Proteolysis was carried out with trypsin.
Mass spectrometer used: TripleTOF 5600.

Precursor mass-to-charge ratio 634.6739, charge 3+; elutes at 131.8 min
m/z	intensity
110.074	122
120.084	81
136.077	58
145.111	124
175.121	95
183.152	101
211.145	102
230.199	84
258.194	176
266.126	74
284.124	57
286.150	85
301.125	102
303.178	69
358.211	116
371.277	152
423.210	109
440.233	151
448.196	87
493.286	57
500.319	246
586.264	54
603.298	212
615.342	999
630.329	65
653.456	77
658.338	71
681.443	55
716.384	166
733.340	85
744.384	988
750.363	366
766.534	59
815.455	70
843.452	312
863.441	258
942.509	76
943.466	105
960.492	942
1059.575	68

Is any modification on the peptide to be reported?
Yes, it has an iTRAQ 4-plex tag on the N-terminus.

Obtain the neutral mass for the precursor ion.
First m/z − 1.00728, then × 3: 1901.000 Da.

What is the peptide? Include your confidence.
[iTRAQ4plex]-LLEDEVVPLFYHQR
Estimated confidence: firm

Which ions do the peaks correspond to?
| m/z | ion |
|---|---|
| 110.074 | imm H |
| 136.077 | imm Y |
| 175.121 | y1 |
| 211.145 | internal-PL |
| 230.199 | a1 |
| 258.194 | b1 |
| 286.150 | y2-NH3 |
| 301.125 | internal-YH |
| 303.178 | y2 |
| 358.211 | internal-PLF |
| 371.277 | b2 |
| 423.210 | y3-NH3 |
| 440.233 | y3 |
| 448.196 | internal-FYH |
| 500.319 | b3 |
| 586.264 | y4-NH3 |
| 603.298 | y4 |
| 615.342 | b4 |
| 733.340 | y5-NH3 |
| 744.384 | b5 |
| 750.363 | y5 |
| 815.455 | a6 |
| 843.452 | b6 |
| 863.441 | y6 |
| 942.509 | b7 |
| 943.466 | y7-NH3 |
| 960.492 | y7 |
| 1059.575 | y8 |

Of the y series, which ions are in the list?
y1, y2, y3, y4, y5, y6, y7 and y8.

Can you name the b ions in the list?
b1, b2, b3, b4, b5, b6 and b7.

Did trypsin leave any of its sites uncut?
Zero.